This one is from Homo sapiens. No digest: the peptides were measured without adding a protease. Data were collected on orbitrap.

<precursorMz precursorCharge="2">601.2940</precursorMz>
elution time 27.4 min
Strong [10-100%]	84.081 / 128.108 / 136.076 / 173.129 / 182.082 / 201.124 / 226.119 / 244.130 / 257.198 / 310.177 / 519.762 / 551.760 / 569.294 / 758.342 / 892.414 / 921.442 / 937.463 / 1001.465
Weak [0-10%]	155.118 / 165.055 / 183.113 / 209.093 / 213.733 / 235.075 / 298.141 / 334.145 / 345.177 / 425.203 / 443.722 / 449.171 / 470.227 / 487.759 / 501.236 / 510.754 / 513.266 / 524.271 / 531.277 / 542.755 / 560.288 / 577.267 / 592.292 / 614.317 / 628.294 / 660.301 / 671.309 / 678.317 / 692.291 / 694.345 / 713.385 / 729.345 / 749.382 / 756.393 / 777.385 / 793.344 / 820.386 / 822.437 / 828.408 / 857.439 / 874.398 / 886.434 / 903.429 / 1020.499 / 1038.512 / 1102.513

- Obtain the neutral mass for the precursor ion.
  The neutral mass is 1200.573 Da, from (m/z − 1.00728) × 2.

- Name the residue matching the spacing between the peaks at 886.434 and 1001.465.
  The step is 115.031; aspartate (D) has residue mass 115.027 and matches it.

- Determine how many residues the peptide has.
  Residue count: 10.

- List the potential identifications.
  - VTDKSM[Oxidation]VDKY (confidence 99%)

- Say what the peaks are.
  Imm-K-NH3: 84.081
Imm-Y: 136.076
a2: 173.129
y1: 182.082
b2-H2O: 183.113
b2: 201.124
internal-SM[Oxidation]: 235.075
internal-DK: 244.130
b3-H2O: 298.141
y2: 310.177
internal-SM[Oxidation]V: 334.145
internal-TDK: 345.177
y3: 425.203
y7(2+): 443.722
internal-SM[Oxidation]VD: 449.171
y8(2+): 501.236
b9(2+): 510.754
b5-H2O: 513.266
y9-CH4SO(2+): 519.762
y4: 524.271
b5: 531.277
y9-H2O(2+): 542.755
y9(2+): 551.760
precursor-CH4SO(2+): 569.294
precursor-H2O(2+): 592.292
b6-CH4SO: 614.317
b6-H2O: 660.301
y5: 671.309
b6: 678.317
y6-CH4SO: 694.345
b7-CH4SO: 713.385
y6: 758.342
b7: 777.385
y7-CH4SO: 822.437
b8-CH4SO: 828.408
b8-H2O: 874.398
y7: 886.434
b8: 892.414
y8-CH4SO: 937.463
y8: 1001.465
b9: 1020.499
y9-CH4SO: 1038.512
y9: 1102.513

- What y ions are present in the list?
  y1, y2, y3, y4, y5, y6, y7, y8 and y9.

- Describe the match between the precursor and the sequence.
  m/z (calc) = 601.2921; error = +3.2 ppm.

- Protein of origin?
  Proteasome adapter and scaffold protein ECM29 (ECPAS, Q5VYK3), residues 1150 to 1159.